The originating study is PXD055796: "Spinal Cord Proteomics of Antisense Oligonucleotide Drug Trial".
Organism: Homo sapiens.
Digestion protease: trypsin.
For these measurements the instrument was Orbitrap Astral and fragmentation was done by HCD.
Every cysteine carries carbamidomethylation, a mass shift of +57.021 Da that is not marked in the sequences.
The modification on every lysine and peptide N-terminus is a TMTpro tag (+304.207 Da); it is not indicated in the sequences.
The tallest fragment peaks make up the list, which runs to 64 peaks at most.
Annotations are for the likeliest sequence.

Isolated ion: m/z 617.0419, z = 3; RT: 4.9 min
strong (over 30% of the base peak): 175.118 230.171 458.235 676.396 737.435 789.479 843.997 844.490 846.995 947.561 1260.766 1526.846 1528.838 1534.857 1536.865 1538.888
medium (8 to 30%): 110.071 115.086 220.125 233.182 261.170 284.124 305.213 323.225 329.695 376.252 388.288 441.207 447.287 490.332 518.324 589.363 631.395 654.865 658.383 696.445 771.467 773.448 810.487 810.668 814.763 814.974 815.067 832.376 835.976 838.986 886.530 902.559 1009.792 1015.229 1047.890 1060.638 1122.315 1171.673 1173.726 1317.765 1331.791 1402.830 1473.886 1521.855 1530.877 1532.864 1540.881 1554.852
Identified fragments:
y1	175.118
y4	458.235
b5	676.396
y6	947.561
b6	789.479
y9	1260.766
y12(2+)	737.435
b1	376.252
b4	589.363
b5-H2O	658.383
b2	447.287
tag ion	305.213
y7	1060.638
b3	518.324
y12	1473.886
b9(2+)	696.445
y11	1402.830
b7	902.559
y10	1331.791
y8	1173.726
a3	490.332
y4-NH3	441.207
b6-H2O	771.467
int(PAD)	284.124
Rank 1: AAAASILGKPADR [99%]
Formula: C69[13C]14H143N19[15N]4O23
Calculated monoisotopic mass: 1848.1078 Da
Matched intensity: 44%
Bond coverage: 9 of 12
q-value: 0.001
Precursor neutral mass: 1848.104 Da
Cleavage: one end was not made by the enzyme
Order not shown by the fragments: G8-K9, P10-D12